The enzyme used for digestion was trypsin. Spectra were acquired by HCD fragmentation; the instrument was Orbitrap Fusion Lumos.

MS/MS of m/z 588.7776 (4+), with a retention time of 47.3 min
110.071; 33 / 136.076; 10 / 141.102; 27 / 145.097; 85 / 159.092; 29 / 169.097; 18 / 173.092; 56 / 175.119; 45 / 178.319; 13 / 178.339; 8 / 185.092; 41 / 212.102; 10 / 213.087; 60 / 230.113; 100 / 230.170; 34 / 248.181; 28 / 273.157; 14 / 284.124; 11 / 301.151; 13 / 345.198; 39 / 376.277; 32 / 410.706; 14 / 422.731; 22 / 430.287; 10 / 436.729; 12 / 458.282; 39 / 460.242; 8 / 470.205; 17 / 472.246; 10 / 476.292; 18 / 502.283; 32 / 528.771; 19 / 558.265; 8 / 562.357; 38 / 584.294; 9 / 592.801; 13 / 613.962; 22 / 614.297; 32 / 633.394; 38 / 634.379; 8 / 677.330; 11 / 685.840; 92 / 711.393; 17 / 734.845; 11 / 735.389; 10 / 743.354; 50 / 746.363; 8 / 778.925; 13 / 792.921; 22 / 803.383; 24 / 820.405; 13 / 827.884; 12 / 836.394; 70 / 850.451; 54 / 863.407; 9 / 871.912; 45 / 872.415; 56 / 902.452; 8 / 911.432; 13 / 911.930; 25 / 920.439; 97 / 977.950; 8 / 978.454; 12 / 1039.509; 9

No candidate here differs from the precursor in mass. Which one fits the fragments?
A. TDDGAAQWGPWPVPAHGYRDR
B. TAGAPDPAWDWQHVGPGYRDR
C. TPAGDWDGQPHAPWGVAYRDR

B; TAGAPDPAWDWQHVGPGYRDR.

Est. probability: 99%
Interpreted peaks: 175.119 y1 | 820.405 y7 | 410.706 y7 2+ | 460.242 y8 2+ | 528.771 y9 2+ | 592.801 y10 2+ | 685.840 y11 2+ | 743.354 y12 2+ | 836.394 y13 2+ | 871.912 y14 2+ | 920.439 y15 2+ | 613.962 y15 3+ | 977.950 y16 2+ | 173.092 b2 | 230.113 b3 | 301.151 b4 | 746.363 y6-NH3 | 803.383 y7-NH3 | 902.452 y8-NH3 | 1039.509 y9-NH3 | 677.330 y11-NH3 2+ | 734.845 y12-NH3 2+ | 827.884 y13-NH3 2+ | 911.432 y15-H2O 2+ | 911.930 y15-NH3 2+ | 212.102 b3-H2O | 145.097 a2 | 273.157 a4 | 141.102 int. AP-CO | 169.097 int. AP | 185.092 int. PD-CO | 213.087 int. PD | 284.124 int. APD | 470.205 int. DPAW | 110.071 H immonium | 136.076 Y immonium | 159.092 W immonium | 614.297 y15 3+ isotope | 872.415 y14 2+ isotope | 978.454 y16 2+ isotope